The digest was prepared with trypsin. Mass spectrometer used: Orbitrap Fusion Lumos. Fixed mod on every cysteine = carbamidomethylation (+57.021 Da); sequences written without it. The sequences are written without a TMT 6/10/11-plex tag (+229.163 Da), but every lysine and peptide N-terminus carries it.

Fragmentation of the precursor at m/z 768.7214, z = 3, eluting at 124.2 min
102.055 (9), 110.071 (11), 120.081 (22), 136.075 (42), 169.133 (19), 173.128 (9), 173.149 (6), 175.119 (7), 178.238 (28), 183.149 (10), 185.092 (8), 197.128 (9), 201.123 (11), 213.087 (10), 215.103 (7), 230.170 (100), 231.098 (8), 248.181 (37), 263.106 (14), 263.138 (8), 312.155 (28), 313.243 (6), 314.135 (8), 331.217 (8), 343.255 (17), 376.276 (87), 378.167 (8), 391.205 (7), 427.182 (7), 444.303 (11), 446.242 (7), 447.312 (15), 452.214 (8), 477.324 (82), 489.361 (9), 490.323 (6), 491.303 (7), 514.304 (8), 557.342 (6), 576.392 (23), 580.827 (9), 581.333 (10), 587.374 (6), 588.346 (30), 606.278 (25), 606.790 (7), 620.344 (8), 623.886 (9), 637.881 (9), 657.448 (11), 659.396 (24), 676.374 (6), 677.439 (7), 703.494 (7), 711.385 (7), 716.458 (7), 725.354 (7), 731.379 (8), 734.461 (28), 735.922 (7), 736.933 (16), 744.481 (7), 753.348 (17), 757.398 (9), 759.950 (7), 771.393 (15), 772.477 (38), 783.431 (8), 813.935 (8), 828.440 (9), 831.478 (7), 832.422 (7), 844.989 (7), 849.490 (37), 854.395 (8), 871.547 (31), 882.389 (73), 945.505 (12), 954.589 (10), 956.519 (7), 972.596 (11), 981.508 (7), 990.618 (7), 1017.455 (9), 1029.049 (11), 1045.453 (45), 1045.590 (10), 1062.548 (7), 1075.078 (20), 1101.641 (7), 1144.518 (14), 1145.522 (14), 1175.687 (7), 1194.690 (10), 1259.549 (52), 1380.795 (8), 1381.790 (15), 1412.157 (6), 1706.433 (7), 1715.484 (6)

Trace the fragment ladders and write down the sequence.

Charge 3+ and m/z 768.7214 put the neutral mass of the precursor at 2303.142 Da.

y series (read from the C-terminus; start 19.018, water plus a proton):
y1 376.276: +357.258 = K(+229.16)
y2 477.324: +101.048 = T
y3 576.392: +99.068 = V
y4 677.439: +101.047 = T
y5 734.461: +57.022 = G
y6 849.490: +115.029 = D
Remaining mass between the last y ion and MH+: 1454.66 = a gap (residues unknown)

b series, N-terminal residue first, counted from a proton (1.007):
b1 331.217: +330.210 = T with the terminal +229.16
b2 446.242: +115.025 = D
b3 606.278: +160.036 = C(+57.02)
b4 753.348: +147.070 = F
b5 882.389: +129.041 = E
b6 1045.453: +163.064 = Y
b7 1144.518: +99.065 = V
b8 1259.549: +115.031 = D

b 1259.549 plus y 849.490 differs from the neutral mass plus two protons by 196.12 = a gap that may be P + V (this step gives no order)

So far the sequence reads TDCFEYVD[196.12 Da]DGTVTK, with masses in place of the unread parts.

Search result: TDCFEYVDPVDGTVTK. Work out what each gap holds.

- PV: calculated 196.121, observed 196.12
The whole peptide comes to 2303.140 Da, against 2303.142 measured.

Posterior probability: 0.99
Peak identities:
102.055	Imm-E
120.081	Imm-F
136.075	Imm-Y
230.170	intact tag
312.155	VDP internal
331.217	b1
376.276	y1
378.167	YVD internal
427.182	DPVD internal
446.242	b2
477.324	y2
514.304	y8-18(2+)
576.392	y3
580.827	y9(2+)
581.333	y9(2+) M+1
606.278	b3
677.439	y4
716.458	y5-18
725.354	a4
734.461	y5
753.348	b4
831.478	y6-18
849.490	y6
854.395	a5
882.389	b5
1017.455	a6
1045.453	b6
1144.518	b7
1145.522	b7 M+1
1259.549	b8